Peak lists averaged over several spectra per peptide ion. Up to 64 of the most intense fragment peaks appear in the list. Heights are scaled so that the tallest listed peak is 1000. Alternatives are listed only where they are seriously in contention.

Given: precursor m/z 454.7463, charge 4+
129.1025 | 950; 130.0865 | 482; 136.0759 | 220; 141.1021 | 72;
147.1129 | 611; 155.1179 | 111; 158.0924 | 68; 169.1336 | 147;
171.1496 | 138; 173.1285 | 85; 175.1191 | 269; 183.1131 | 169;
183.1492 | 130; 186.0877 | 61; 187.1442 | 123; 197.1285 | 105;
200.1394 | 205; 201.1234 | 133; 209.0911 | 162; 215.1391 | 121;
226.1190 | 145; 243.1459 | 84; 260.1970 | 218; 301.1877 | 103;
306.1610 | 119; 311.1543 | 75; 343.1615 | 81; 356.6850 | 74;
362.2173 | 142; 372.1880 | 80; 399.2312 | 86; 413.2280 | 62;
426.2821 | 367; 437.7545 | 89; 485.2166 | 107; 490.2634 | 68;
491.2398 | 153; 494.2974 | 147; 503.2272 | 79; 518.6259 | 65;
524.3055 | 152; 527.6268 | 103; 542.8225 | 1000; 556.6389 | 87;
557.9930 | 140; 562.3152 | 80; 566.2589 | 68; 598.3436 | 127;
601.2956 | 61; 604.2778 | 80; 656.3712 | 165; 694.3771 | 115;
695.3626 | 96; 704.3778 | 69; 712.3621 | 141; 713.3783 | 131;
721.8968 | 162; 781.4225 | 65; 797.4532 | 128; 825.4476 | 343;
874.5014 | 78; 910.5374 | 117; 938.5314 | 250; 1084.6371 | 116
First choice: MNKETQPIDRETLLK
Match confidence: 99%
Elemental formula: C77H134N22O26S
Theoretical neutral mass: 1814.9560 Da
Bonds covered: 10 of 14
Protein match: Protein YciN (yciN, P0AB61)
Matched peaks:
mz,ion
129.10,y_1-H2O
130.09,y_1-NH3
147.11,y_1
187.14,y_3++
260.20,y_2
362.22,y_9+++
372.19,internal NKE
437.75,y_7++
485.22,b_4-H2O
494.30,y_8++
503.23,b_4
542.82,y_9++
562.32,y_14+++
598.34,y_10-NH3++
604.28,b_5
712.36,internal PIDRET
713.38,y_12-NH3++
721.90,y_12++
874.50,y_7
1084.64,y_9

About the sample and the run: The sample was obtained from Escherichia coli. The data were collected using HCD fragmentation.